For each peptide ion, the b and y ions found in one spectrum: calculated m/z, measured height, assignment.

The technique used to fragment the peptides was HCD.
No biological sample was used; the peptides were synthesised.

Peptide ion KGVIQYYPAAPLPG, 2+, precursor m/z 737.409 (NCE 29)
173.092:100[y2] 186.124:1[b2] 285.192:1[b3] 286.176:1[y3] 383.229:6[y4] 398.276:1[b4] 426.734:2[b7++] 454.266:1[y5]
475.261:4[b8++] 510.779:6[b9++] 526.335:2[b5] 546.298:5[b10++] 594.824:3[b11++] 622.356:2[y7] 651.366:1[b12++] 689.398:4[b6]
699.893:1[b13++] 785.419:1[y8] 852.461:16[b7] 949.514:1[b8] 1020.551:7[b9] 1091.588:35[b10] 1188.641:1[b11] 1189.625:1[y11]
1301.725:25[b12]

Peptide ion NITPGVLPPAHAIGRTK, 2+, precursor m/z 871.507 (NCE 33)
147.113:2[y1] 228.134:36[b2] 329.182:20[b3] 461.283:5[y4] 475.780:3[y9++] 483.256:1[b5] 524.307:46[y10++] 574.367:4[y5]
580.849:6[y11++] 582.325:6[b6] 645.404:4[y6] 658.893:1[y13++] 695.409:3[b7] 707.420:40[y14++] 757.944:13[y15++] 782.463:5[y7]
950.553:14[y9] 1047.606:100[y10] 1160.690:24[y11] 1259.758:3[y12] 1316.780:4[y13] 1413.833:37[y14] 1514.880:4[y15]

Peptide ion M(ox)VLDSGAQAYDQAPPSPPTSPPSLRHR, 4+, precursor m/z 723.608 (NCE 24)
175.119:3[y1] 247.111:3[b2] 360.195:3[b3] 415.567:1[y11+++] 475.222:2[b4] 476.928:1[y13+++] 509.279:68[y14+++] 532.958:1[y15+++]
562.254:1[b5] 574.320:1[y10++] 619.276:1[b6] 622.847:5[y11++] 666.363:3[y12++] 668.341:1[y18+++] 690.313:4[b7] 714.889:22[y13++]
763.415:100[y14++] 798.934:11[y15++] 806.403:2[y23+++] 818.371:4[b8] 862.963:5[y16++] 882.440:1[y25+++] 889.408:10[b9] 906.438:2[b26+++]
920.477:6[y17++] 1002.008:3[y18++] 1037.527:1[y19++] 1052.472:3[b10] 1167.499:1[b11] 1366.594:4[b13]

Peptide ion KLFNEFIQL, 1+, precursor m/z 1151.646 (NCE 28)
242.186:1[b2] 260.160:3[y2] 373.245:2[y3] 503.298:6[b4] 520.313:2[y4] 632.340:25[b5] 763.398:3[y6] 779.409:51[b6]
892.493:100[b7] 910.467:2[y7] 1020.551:50[b8] 1023.551:2[y8]

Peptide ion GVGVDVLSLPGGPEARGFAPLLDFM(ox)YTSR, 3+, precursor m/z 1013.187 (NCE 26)
157.097:2[b2] 175.119:2[y1] 214.119:5[b3] 313.187:6[b4] 428.214:10[b5] 526.262:1[y4] 527.282:11[b6] 629.810:3[y10++]
640.366:9[b7] 727.398:5[b8] 767.374:1[y13++] 820.366:4[y6] 840.483:8[b9] 845.424:1[y14++] 880.943:3[y15++] 935.393:1[y7]
993.991:2[y17++] 1022.501:3[y18++] 1051.012:4[y19++] 1099.539:100[y20++] 1156.081:14[y21++] 1199.597:40[y22++] 1256.139:24[y23++] 1256.649:34[b25++]
1258.614:2[y10] 1305.673:6[y24++] 1329.651:1[y11] 1363.186:13[y25++] 1441.231:1[y27++]

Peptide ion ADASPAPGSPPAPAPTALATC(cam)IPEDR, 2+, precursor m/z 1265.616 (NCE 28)
175.119:5[y1] 187.071:1[b2] 290.146:4[y2] 345.140:7[b4] 442.193:6[b5] 513.230:14[b6] 516.241:44[y4] 610.283:2[b7]
629.325:5[y5] 667.305:4[b8] 754.337:37[b9] 789.356:5[y6] 791.898:1[y15++] 840.425:2[y16++] 851.389:3[b10] 888.951:100[y17++]
890.404:9[y7] 932.467:1[y18++] 961.441:9[y8] 1009.504:63[y20++] 1019.479:7[b12] 1074.525:3[y9] 1093.549:27[y22++] 1145.562:2[y10]
1187.569:5[b14] 1343.662:15[y12] 1511.752:24[y14] 1569.791:2[b18] 1582.789:2[y15] 1679.842:6[y16] 1776.895:29[y17] 1863.927:2[y18]

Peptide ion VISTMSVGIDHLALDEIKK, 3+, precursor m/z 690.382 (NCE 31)
147.113:19[y1] 213.160:40[b2] 275.208:15[y2] 517.334:12[y4] 591.330:3[y10++] 632.361:4[y5] 676.383:17[y12++] 725.917:5[y13++]
769.433:24[y14++] 816.483:5[y7] 834.953:16[y15++] 885.477:16[y16++] 928.993:100[y17++] 1066.625:4[y9] 1181.652:5[y10] 1351.758:11[y12]

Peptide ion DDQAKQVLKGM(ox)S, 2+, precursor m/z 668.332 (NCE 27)
106.050:13[y1] 231.061:16[b2] 253.085:23[y2] 310.107:60[y3] 359.120:51[b3] 430.157:51[b4] 438.202:88[y4] 542.293:27[b10++]
551.286:55[y5] 553.305:77[y10++] 558.252:25[b5] 610.819:91[y11++] 615.811:100[b11++] 650.354:48[y6] 686.310:42[b6] 778.413:50[y7]
785.379:66[b7] 898.463:99[b8] 906.508:49[y8] 977.545:24[y9] 1026.558:59[b9]

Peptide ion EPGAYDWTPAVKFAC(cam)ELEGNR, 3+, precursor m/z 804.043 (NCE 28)
175.119:2[y1] 227.103:1[b2] 238.117:16[y4++] 346.183:9[y3] 355.161:1[b4] 439.195:2[y7++] 475.226:4[y4] 588.310:6[y5]
612.296:17[y10++] 661.830:5[y11++] 697.348:4[y12++] 717.353:6[y6] 745.875:100[y13++] 796.398:46[y14++] 877.383:14[y7] 889.438:38[y15++]
920.378:2[b8] 946.952:75[y16++] 948.420:16[y8] 1028.483:52[y17++] 1064.002:4[y18++] 1092.513:16[y19++] 1095.489:24[y9] 1187.537:2[b11]
1223.584:11[y10] 1322.652:3[y11] 1490.742:10[y13]